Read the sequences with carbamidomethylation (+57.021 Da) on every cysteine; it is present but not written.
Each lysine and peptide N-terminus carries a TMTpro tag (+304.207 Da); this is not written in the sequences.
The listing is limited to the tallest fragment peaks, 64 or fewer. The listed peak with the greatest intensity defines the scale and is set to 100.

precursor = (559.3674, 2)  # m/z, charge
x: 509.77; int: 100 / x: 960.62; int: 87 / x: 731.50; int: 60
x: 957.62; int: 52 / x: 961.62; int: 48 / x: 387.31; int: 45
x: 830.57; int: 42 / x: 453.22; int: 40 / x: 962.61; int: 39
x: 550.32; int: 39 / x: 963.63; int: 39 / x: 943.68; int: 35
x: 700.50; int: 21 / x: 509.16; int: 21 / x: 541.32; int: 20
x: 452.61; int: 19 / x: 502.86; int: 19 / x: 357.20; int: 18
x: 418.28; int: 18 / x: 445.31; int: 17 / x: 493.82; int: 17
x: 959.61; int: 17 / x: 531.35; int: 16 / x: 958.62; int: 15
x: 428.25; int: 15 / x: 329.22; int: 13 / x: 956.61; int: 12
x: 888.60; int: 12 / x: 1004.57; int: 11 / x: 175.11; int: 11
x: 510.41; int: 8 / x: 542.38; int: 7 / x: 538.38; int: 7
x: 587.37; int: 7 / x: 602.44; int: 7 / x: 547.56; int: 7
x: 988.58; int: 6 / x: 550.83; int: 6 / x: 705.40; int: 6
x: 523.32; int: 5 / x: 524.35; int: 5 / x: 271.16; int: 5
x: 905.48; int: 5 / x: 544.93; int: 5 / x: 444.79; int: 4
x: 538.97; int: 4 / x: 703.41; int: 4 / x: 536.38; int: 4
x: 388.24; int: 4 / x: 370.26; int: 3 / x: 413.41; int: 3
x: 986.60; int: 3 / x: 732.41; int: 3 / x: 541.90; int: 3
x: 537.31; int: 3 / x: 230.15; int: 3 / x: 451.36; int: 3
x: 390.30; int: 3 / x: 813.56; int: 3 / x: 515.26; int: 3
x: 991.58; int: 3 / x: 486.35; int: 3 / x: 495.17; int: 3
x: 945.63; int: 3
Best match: LLAEVIR [fair, 65%] or IIAEVIR [speculative, 30%] or LLAEVLR [speculative, 5%]
I/L variants: identical fragment masses.
Assigned peaks for the first candidate: 175.11 -> y(1), 387.31 -> y(3), 587.37 -> y(5), 700.50 -> y(6), 418.28 -> b(1), 531.35 -> b(2), 602.44 -> b(3), 731.50 -> b(4), 830.57 -> b(5), 943.68 -> b(6), 271.16 -> y(2)-NH3, 370.26 -> y(3)-NH3, 390.30 -> a(1), 550.32 -> parent-H2O++, 388.24 -> y(3) 13C, 732.41 -> b(4) 13C

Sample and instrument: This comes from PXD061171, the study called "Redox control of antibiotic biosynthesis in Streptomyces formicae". The origin of the sample is Streptomyces formicae. Sample conditions: material: whole-cell biomass; medium: SFM agar; time: 5 days growth. Enzyme: trypsin. Fragmentation was carried out by CID, with Orbitrap Eclipse as the instrument. Expect fragment mass errors of up to 0.5 m/z.